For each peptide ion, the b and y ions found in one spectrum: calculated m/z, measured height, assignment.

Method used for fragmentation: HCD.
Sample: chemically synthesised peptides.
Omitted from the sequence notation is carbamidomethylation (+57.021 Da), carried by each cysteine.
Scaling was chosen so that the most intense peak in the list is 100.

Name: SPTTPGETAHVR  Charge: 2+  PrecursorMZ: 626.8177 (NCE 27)
866.448; 100 "y_8"
433.728; 23 "y_8²⁺"
387.187; 15 "b_4"
484.240; 12 "b_5"
484.251; 12 "y_9²⁺"
583.302; 11 "y_11²⁺"
1068.543; 11 "y_10"
967.496; 10 "y_9"
185.092; 8 "b_2"
769.395; 5 "y_7"
534.775; 4 "y_10²⁺"
286.140; 3 "b_3"
411.246; 2 "y_3"
274.187; 2 "y_2"
712.374; 1 "y_6"
175.119; 1 "y_1"
482.283; 1 "y_4"
1078.516; 1 "b_11"
670.304; 1 "b_7"
979.448; 1 "b_10"
842.389; 1 "b_9"

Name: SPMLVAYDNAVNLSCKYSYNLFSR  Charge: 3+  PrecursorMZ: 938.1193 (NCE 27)
429.217; 100 "b_4"
1192.571; 95 "y_20²⁺"
1107.518; 78 "y_18²⁺"
316.133; 67 "b_3"
528.285; 59 "b_5"
185.092; 30 "b_2"
1177.600; 28 "y_9"
968.473; 26 "y_16²⁺"
1249.113; 26 "y_21²⁺"
1025.986; 26 "y_17²⁺"
599.322; 25 "b_6"
911.451; 16 "y_15²⁺"
1314.633; 16 "y_22²⁺"
409.219; 14 "y_3"
175.119; 13 "y_1"
1424.663; 13 "y_11"

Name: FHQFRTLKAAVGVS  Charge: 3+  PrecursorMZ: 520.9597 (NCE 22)
728.415; 100 "b_13²⁺"
678.880; 74 "b_12²⁺"
106.050; 55 "y_1"
638.872; 37 "y_12²⁺"
285.135; 28 "b_2"
650.370; 18 "b_11²⁺"
205.118; 7 "y_2"
600.835; 6 "b_10²⁺"
707.402; 6 "y_13²⁺"
574.843; 5 "y_11²⁺"
413.193; 5 "b_3"
262.140; 3 "y_3"
358.685; 2 "b_5²⁺"
930.494; 2 "b_7"
565.317; 2 "b_9²⁺"
529.798; 2 "b_8²⁺"
465.751; 1 "b_7²⁺"
501.309; 1 "y_10²⁺"
361.208; 1 "y_4"
631.377; 1 "y_7"